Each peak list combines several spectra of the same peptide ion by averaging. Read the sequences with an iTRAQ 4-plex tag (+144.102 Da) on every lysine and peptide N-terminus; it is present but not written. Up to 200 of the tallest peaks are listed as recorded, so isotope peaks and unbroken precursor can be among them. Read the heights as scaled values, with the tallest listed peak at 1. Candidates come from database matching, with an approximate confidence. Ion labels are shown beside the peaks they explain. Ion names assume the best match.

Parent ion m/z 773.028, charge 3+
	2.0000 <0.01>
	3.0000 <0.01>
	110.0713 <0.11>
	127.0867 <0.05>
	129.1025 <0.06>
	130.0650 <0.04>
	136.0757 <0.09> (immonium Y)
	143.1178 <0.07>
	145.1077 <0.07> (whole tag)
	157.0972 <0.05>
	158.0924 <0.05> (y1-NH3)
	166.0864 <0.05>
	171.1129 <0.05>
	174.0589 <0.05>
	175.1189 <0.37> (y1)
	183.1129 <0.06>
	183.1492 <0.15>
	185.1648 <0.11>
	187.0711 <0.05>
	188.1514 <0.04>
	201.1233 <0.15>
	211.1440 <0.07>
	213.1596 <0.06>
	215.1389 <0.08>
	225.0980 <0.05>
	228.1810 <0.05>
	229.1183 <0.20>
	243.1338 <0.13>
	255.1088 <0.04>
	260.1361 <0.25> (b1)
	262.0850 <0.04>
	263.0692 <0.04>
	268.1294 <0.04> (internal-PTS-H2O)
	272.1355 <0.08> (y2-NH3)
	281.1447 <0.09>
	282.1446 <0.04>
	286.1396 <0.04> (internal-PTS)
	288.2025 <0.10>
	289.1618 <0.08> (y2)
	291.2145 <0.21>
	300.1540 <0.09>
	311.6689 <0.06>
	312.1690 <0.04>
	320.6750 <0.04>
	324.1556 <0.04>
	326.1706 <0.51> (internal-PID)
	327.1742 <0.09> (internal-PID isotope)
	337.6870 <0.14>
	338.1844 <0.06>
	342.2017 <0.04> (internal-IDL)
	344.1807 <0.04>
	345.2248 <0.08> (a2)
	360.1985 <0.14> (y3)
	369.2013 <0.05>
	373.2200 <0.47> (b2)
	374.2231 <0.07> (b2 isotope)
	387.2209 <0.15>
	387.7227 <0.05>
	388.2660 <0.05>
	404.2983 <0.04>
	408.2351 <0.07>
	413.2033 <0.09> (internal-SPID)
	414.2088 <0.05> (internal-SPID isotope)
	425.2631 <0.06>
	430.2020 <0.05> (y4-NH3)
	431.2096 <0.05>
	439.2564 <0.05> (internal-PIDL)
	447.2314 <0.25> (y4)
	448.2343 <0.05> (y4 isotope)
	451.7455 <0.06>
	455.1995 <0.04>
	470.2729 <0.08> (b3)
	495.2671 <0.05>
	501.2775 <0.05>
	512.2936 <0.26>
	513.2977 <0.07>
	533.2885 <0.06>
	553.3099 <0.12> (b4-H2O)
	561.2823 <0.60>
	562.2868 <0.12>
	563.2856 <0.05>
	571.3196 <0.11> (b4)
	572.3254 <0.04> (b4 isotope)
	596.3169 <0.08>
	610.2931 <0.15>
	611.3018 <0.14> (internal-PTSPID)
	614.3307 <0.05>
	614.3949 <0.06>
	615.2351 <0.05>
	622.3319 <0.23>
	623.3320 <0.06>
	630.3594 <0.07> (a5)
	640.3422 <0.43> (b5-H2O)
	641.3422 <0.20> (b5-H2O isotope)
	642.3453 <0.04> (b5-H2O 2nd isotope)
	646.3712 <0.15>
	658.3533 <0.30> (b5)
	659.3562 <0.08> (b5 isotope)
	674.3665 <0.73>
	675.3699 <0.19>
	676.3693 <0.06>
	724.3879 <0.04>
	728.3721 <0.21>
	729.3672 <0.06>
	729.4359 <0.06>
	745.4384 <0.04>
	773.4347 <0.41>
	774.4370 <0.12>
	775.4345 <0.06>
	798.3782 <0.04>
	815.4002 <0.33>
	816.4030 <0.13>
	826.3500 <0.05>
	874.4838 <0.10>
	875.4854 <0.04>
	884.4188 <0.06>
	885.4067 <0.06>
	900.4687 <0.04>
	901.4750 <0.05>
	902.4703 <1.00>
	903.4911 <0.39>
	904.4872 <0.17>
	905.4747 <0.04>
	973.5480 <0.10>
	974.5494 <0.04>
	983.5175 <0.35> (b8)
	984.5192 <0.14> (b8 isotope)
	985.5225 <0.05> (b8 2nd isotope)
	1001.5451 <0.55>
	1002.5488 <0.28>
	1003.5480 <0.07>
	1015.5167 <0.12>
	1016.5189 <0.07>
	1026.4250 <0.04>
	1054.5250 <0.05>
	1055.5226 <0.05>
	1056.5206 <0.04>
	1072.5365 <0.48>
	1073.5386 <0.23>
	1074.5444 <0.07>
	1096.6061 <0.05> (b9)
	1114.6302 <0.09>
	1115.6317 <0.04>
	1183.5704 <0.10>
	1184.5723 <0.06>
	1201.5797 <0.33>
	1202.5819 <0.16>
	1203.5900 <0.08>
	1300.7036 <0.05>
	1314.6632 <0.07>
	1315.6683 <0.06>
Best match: DLPTSPIDLVMDWY[Phospho]SANR
ID confidence: 80%
Competing matches: DLPTS[Phospho]PIDLVMDWYSANR [15%]
Localization is not certain.

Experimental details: Sample source (organism): Plasmodium falciparum. Dissociation method: HCD.